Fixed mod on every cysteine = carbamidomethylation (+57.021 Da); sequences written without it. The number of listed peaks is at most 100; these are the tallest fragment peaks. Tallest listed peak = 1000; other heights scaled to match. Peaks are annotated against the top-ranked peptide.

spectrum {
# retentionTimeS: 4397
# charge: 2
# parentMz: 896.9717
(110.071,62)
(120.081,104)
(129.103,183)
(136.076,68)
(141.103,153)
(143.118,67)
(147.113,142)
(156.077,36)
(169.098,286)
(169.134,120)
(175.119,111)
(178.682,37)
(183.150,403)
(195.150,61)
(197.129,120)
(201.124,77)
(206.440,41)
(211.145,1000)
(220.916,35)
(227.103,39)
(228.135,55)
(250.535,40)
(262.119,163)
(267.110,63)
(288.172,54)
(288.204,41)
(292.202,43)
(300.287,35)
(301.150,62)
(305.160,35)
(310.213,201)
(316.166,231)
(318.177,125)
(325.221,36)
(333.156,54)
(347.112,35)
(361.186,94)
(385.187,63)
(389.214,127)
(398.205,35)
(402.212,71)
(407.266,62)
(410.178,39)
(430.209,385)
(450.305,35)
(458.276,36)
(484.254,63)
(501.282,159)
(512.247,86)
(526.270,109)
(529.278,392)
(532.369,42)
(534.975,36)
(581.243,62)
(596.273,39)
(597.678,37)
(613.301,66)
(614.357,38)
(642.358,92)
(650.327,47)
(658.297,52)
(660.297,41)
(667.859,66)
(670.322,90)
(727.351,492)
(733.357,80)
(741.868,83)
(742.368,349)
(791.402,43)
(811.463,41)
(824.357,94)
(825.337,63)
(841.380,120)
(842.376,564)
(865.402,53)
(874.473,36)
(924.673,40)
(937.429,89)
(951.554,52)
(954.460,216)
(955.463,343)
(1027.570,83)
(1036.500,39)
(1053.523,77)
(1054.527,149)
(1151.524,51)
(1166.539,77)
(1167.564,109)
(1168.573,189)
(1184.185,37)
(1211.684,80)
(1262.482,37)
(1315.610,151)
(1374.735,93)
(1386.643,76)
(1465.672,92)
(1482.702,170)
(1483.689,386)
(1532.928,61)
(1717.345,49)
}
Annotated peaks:
147.113 → y1
318.177 → y3
389.214 → y4
526.270 → y5
613.301 → y6
670.322 → y7
727.351 → y8
842.376 → y9
955.463 → y10
1054.527 → y11
1168.573 → y12
742.368 → y15++
211.145 → b2
310.213 → b3
407.266 → b4
951.554 → b9
129.103 → y1-H2O
301.150 → y3-NH3
596.273 → y6-NH3
824.357 → y9-H2O
733.357 → y15-H2O++
292.202 → b3-H2O
183.150 → a2
141.103 → int. PA-CO
169.098 → int. PA
169.134 → int. PV-CO
197.129 → int. PV
262.119 → int. FN
316.166 → int. PAF
333.156 → int. AFN
361.186 → int. FNV
430.209 → int. PAFN
529.278 → int. PAFNV
642.358 → int. PAFNVI
110.071 → imm H
120.081 → imm F
Putative peptide: LPVPAFNVIN[Deamidated]GGSHAGNK
Confidence: 99%
Calculated monoisotopic mass: 1791.9268 Da
Explained intensity: 62%
Bonds covered: 14 of 17
Neutral mass: 1791.929 Da

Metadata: Biological source: Homo sapiens. Conditions of this sample: clinical group: histologically normal; time: adult; material: retina; extract: SDS-PAGE gel protein fractionation; method: gel fractionation, LTQ Orbitrap Elite; fraction: 14. Fragmentation method: HCD.